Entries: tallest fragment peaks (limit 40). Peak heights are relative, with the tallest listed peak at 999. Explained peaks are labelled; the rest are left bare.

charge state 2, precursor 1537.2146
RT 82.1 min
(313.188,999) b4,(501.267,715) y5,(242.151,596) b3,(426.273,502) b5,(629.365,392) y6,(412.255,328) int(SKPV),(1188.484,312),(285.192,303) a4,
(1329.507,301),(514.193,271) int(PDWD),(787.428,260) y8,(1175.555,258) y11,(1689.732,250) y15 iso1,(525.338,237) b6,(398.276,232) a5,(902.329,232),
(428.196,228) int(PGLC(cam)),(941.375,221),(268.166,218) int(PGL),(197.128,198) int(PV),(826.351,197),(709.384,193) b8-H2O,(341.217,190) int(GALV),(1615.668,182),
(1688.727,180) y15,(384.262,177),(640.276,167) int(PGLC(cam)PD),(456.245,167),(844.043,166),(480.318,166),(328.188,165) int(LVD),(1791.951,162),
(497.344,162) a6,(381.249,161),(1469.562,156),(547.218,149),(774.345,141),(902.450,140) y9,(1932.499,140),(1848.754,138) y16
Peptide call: ALGALVDSC(cam)APGLC(cam)PDWDSWDASKPVTNA
Posterior probability: 0.90
Mods: carbamidomethylation on C9 and carbamidomethylation on C14; Elemental formula: C133H201N35O45S2; Intensity explained: 71%; Backbone bonds with an ion: 11 of 28; Protein: Filamin-A (FLNA, P21333); Taxon: Homo sapiens; Observed mass: 3072.415 Da

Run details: The sample was obtained from Homo sapiens. Conditions of this sample: clinical group: histologically normal; time: adult; material: gallbladder; extract: basic reversed-phase peptide fractionation; method: basic reversed-phase fractionation, LTQ Orbitrap Elite; fraction: 19. These are HCD spectra.